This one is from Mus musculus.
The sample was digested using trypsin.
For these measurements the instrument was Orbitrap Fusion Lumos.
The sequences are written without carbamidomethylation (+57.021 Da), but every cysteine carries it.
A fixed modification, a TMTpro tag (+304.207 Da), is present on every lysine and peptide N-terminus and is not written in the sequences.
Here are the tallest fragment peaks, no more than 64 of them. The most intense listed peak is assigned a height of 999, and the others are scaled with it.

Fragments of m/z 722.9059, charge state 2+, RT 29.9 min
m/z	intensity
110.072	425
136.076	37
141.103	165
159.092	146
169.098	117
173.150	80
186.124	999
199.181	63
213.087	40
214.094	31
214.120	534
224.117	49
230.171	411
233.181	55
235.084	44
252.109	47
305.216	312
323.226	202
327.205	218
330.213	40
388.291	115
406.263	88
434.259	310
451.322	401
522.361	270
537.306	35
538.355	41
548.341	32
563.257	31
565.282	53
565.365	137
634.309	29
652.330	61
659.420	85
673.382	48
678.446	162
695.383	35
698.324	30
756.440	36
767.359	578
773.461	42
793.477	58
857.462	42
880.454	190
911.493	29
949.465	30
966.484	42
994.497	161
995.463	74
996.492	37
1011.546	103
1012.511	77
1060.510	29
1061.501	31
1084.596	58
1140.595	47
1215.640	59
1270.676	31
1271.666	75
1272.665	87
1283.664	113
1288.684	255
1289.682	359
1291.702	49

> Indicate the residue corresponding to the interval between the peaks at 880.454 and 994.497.
Gap 114.043: asparagine (N), residue mass 114.043.

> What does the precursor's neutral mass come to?
1443.797 Da [(m/z − 1.00728) × 2].

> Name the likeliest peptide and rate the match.
EMSDLNK
Posterior probability: 98%

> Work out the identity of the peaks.
305.216: tag ion | 406.263: a1 | 434.259: b1 | 451.322: y1 | 537.306: a2 | 548.341: y2-NH3 | 565.365: y2 | 652.330: b3 | 678.446: y3 | 767.359: b4 | 793.477: y4 | 880.454: b5 | 994.497: b6 | 1011.546: y6